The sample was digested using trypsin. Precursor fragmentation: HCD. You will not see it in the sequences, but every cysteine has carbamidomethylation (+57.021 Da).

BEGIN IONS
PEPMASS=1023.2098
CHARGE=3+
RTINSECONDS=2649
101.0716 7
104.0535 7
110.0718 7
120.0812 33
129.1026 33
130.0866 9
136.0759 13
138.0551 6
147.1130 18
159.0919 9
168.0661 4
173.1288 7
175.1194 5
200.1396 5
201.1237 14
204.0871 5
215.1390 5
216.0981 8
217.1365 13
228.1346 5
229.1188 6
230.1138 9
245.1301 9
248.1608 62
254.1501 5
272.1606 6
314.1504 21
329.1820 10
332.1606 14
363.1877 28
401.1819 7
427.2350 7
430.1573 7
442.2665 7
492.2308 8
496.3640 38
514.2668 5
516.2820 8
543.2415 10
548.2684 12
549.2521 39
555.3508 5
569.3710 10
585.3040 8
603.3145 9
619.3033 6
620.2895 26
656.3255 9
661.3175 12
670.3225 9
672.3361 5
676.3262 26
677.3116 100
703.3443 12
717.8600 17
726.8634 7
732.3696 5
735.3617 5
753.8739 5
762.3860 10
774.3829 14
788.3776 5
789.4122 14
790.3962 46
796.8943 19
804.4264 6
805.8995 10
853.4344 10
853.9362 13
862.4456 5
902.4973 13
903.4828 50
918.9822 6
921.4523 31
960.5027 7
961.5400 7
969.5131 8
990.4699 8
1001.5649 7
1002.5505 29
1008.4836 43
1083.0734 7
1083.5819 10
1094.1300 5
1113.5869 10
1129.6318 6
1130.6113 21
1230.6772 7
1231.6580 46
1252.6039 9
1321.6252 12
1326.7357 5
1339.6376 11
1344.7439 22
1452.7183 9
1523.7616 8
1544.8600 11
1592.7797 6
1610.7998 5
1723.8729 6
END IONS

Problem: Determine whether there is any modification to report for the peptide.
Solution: Yes, the peptide has deamidation on N27.

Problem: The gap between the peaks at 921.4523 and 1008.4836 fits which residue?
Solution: Spacing 87.0313 -> serine (S), residue mass 87.0320.

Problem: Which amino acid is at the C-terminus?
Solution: K (lysine).

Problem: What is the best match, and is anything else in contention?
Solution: KVETNMAFSPFSIASLLTQVLLGAGEN(+0.98)TK, very strong, 99%

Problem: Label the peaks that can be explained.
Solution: 147.1130: y1, 248.1608: y2, 363.1877: y3, 492.2308: y4, 549.2521: y5, 620.2895: y6, 677.3116: y7, 790.3962: y8, 903.4828: y9, 1002.5505: y10, 1130.6113: y11, 1231.6580: y12, 1344.7439: y13, 1544.8600: y15, 703.3443: b6, 774.3829: b7, 921.4523: b8, 1008.4836: b9, 1252.6039: b11, 1339.6376: b12, 670.3225: b12²⁺, 1452.7183: b13, 726.8634: b13²⁺, 1523.7616: b14, 762.3860: b14²⁺, 1610.7998: b15, 805.8995: b15²⁺, 1723.8729: b16, 862.4456: b16²⁺, 918.9822: b17²⁺, 969.5131: b18²⁺, 1083.0734: b20²⁺, 129.1026: y1-H2O, 130.0866: y1-NH3, 1113.5869: y11-NH3, 1326.7357: y13-H2O, 990.4699: b9-H2O, 1321.6252: b12-H2O, 661.3175: b12-H2O²⁺, 717.8600: b13-H2O²⁺, 753.8739: b14-NH3²⁺, 1592.7797: b15-H2O, 796.8943: b15-H2O²⁺, 853.4344: b16-H2O²⁺, 853.9362: b16-NH3²⁺, 960.5027: b18-H2O²⁺, 173.1288: internal SI-CO, 200.1396: internal QV-CO, 201.1237: internal SI, 215.1390: internal LT, 216.0981: internal TN, 228.1346: internal QV, 229.1188: internal VE, 230.1138: internal TQ, 245.1301: internal PF, 254.1501: internal SIA-H2O, 272.1606: internal SIA, 314.1504: internal FSP-H2O, 329.1820: internal TQV, 332.1606: internal FSP, 442.2665: internal LTQV, 516.2820: internal PFSIA, 603.3145: internal PFSIAS, 101.0716: imm Q, 104.0535: imm M, 120.0812: imm F, 1083.5819: b20²⁺+i

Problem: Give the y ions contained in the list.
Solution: y1, y2, y3, y4, y5, y6, y7, y8, y9, y10, y11, y12, y13 and y15.

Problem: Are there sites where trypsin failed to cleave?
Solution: The sequence shows 1: after K1.